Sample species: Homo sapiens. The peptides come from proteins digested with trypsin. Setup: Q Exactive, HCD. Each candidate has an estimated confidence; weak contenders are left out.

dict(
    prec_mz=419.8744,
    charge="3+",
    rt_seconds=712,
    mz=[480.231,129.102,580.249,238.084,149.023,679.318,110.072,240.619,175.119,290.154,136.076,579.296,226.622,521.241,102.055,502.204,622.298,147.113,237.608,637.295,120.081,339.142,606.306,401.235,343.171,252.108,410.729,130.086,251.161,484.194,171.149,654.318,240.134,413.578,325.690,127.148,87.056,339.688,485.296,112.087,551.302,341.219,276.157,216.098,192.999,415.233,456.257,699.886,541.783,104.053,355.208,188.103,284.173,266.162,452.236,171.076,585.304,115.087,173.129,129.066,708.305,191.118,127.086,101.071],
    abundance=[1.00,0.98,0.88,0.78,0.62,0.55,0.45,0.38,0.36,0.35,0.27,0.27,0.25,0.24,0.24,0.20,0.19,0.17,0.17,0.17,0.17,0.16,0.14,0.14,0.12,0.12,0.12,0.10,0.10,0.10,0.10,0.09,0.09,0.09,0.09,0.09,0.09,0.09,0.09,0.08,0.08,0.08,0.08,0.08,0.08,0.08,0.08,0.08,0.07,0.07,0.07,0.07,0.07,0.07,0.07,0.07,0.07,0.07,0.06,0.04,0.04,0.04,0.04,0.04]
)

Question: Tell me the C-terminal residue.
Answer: That is arginine (R).

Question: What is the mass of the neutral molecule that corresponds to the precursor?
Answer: 1256.601 Da, i.e. (m/z − 1.00728) × 3.

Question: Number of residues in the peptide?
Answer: Residue count: 11.

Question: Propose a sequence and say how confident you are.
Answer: RGEHVVC[+57.0215]GSTR
Confidence in the match: confident, 98%

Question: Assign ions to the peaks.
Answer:
- b4+, 480.231
- y5+, 580.249
- y6+, 679.318
- immonium H, 110.072
- b4++, 240.619
- y1+, 175.119
- b5++, 290.154
- b5+, 579.296
- immonium E, 102.055
- b3+, 343.171
- b6++, 339.688
- immonium R-NH3, 112.087
- a5+, 551.302
- a4+, 452.236

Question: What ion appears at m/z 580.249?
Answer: That's y5+ at m/z 580.249, in other words the last 5 residues (CGSTR), charge 1+.

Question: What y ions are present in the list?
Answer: y1, y5 and y6.

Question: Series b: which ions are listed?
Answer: b3, b4, b5 and b6.